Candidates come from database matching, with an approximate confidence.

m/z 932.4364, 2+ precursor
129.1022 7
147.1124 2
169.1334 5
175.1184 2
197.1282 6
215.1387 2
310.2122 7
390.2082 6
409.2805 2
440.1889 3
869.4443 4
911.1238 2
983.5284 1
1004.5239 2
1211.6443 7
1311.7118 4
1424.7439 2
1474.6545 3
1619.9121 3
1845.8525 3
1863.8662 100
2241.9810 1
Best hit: AD(-18.01)RDQYELLC(+57.02)LDNTR
Certainty: 20%
Other contenders: ADRD(-18.01)QYELLC(+57.02)LDNTR (confidence 20%)
Neutral mass: 1862.858 Da
Ion assignments, assuming the first:
175.1184: y1 +R
390.2082: y3 +NT
1004.5239: y8
440.1889: b4
1474.6545: b12
1863.8662: prec

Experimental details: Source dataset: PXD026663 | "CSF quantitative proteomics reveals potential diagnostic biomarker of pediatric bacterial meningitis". The sample was taken from Homo sapiens. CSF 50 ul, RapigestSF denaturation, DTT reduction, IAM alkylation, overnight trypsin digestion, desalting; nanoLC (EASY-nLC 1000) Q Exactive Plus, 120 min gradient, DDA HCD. Sample conditions: material: cerebrospinal fluid. Protease used: trypsin. Note that fragments of known charge are reported as if singly charged.